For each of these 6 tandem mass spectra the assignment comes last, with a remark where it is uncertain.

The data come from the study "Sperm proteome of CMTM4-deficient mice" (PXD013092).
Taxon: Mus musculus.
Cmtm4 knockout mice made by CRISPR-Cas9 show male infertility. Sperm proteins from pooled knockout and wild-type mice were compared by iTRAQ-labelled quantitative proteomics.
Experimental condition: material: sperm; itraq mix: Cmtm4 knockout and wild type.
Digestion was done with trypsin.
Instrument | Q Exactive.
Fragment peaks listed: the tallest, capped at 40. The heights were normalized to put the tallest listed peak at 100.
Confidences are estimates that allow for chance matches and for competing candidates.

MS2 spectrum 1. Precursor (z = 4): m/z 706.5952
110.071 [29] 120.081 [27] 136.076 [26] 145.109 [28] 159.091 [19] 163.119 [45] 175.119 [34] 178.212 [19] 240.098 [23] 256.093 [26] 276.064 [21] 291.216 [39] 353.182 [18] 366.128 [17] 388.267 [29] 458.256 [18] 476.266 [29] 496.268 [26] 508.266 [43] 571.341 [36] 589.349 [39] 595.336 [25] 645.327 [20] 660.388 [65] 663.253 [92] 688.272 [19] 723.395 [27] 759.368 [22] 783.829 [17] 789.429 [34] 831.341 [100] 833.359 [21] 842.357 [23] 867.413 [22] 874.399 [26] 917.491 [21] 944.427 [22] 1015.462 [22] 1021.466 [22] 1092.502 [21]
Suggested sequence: (+144.10)-MLSLAEQQLVDC(+57.02)AQAFN(+0.98)NHGC(+57.02)K(+144.10), probability 95%
Formula: C113[13C]6H191N33[15N]2O38S3
Explained intensity: 48%
Cleavages seen: 14 of 21
Observed mass: 2822.352 Da
Fragment assignments:
660.388 → b5
508.266 → y3
291.216 → y1
589.349 → b4
571.341 → b4-H2O
789.429 → b6
110.071 → Imm-H
476.266 → b3
145.109 → tag ion
120.081 → Imm-F
874.399 → y6
1021.466 → y7
759.368 → y5
917.491 → b7
833.359 → y13++
1092.502 → y8
276.064 → DC(+57.02) internal
645.327 → y4
458.256 → b3-H2O
783.829 → y12++

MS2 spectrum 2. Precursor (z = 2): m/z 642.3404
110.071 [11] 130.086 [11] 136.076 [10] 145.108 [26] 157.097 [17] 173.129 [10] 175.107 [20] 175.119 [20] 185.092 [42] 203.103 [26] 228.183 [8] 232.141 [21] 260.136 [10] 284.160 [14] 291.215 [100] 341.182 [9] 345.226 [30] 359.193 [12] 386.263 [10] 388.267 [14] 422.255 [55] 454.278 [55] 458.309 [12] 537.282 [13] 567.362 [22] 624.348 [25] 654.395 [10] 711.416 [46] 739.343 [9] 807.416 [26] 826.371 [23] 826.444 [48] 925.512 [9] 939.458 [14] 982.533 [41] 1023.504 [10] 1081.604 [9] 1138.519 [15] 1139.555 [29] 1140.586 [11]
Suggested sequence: (+144.10)-SLISSN(+0.98)DMK(+144.10), probability 98%
Formula: C48[13C]6H94N12[15N]2O19S
Explained intensity: 34%
Cleavages seen: 7 of 8
Observed mass: 1282.666 Da
Fragment assignments:
291.215 → y1
422.255 → y2
345.226 → b2
145.108 → tag ion
826.371 → y6
232.141 → b1
939.458 → y7
537.282 → y3
458.309 → b3
739.343 → y5

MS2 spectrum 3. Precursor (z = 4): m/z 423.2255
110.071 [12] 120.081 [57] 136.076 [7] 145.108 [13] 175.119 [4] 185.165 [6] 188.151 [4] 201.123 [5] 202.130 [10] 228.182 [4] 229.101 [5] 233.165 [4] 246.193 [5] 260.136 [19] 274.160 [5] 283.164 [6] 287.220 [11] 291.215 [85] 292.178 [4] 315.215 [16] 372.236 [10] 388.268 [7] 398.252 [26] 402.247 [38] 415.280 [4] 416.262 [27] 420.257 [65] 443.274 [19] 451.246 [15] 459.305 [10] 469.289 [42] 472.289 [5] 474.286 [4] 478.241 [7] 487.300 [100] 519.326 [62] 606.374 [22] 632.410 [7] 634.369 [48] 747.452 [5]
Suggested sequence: (+144.10)-SLHT(-18.01)LFGDELC(+57.02)K(+144.10), probability 15%; (+144.10)-S(-18.01)LHTLFGDELC(+57.02)K(+144.10), probability 10%
Positional isomers that this scan does not fully resolve.
Observed mass: 1688.873 Da
Fragment assignments, assuming the first:
291.215 → y1
120.081 → Imm-F
451.246 → y2
145.108 → tag ion
110.071 → Imm-H
283.164 → b4++
274.160 → b4-H2O++

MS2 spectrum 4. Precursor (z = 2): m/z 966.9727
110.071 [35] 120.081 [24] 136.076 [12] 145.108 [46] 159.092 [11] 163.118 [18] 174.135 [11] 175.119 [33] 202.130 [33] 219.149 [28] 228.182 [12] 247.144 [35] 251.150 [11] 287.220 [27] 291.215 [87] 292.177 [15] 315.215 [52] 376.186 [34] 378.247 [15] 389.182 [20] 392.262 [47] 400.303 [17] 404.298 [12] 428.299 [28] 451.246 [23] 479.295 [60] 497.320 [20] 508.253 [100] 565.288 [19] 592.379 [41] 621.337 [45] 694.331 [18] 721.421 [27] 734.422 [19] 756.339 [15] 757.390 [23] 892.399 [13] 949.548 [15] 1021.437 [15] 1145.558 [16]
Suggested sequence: (+144.10)-FTDLLLEM(+15.99)DENC(+57.02)K(+144.10) at M+1, probability 99%
Formula: C77[13C]6H134N18[15N]2O28S2
Explained intensity: 37%
Cleavages seen: 8 of 12
Observed mass: 1931.931 Da (M+1 peak)
Fragment assignments:
508.253 → b3
291.215 → y1
145.108 → tag ion
621.337 → b4
120.081 → Imm-F
451.246 → y2
565.288 → y3
734.422 → b5
694.331 → y4
292.177 → b1
1021.437 → y7-CH4SO
892.399 → y6-CH4SO

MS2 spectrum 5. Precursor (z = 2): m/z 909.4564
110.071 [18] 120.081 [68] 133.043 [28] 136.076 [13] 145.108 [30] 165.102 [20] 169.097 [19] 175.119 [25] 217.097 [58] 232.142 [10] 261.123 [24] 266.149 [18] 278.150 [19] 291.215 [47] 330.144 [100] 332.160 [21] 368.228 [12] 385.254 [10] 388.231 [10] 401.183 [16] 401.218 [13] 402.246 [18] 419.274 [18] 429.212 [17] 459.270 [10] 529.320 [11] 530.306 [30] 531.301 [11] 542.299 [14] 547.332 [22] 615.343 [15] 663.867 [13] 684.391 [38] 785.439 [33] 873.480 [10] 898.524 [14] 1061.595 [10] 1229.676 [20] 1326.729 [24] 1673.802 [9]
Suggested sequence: (+144.10)-SPEAC(+57.02)C(+57.02)ELTLQPLR, probability 45%
Observed mass: 1816.898 Da
Fragment assignments:
145.108 → tag ion
133.043 → Imm-C(cam)
175.119 → y1
368.228 → y3-NH3
232.142 → b1
385.254 → y3

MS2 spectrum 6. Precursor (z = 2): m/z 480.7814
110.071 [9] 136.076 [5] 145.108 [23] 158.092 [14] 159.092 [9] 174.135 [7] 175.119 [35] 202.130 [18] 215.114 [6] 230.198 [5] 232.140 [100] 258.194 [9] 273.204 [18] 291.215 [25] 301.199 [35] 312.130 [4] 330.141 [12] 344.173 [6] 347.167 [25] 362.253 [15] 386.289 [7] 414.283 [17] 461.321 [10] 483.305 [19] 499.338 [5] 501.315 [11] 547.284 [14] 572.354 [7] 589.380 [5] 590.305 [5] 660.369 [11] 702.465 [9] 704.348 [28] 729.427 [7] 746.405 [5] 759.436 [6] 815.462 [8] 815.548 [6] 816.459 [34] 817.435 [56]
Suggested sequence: (+144.10)-GVISIN(+0.98)GR, probability 99%
Formula: C38[13C]3H73N12[15N]O13
Explained intensity: 59%
Cleavages seen: 7 of 7
Observed mass: 959.548 Da
Fragment assignments:
232.140 → y2
301.199 → b2
175.119 → y1
347.167 → y3
145.108 → tag ion
483.305 → b4-H2O
202.130 → b1
273.204 → a2
414.283 → b3
547.284 → y5
158.092 → y1-NH3
330.141 → y3-NH3
501.315 → b4
660.369 → y6
386.289 → a3
174.135 → a1
729.427 → b6
759.436 → y7
215.114 → y2-NH3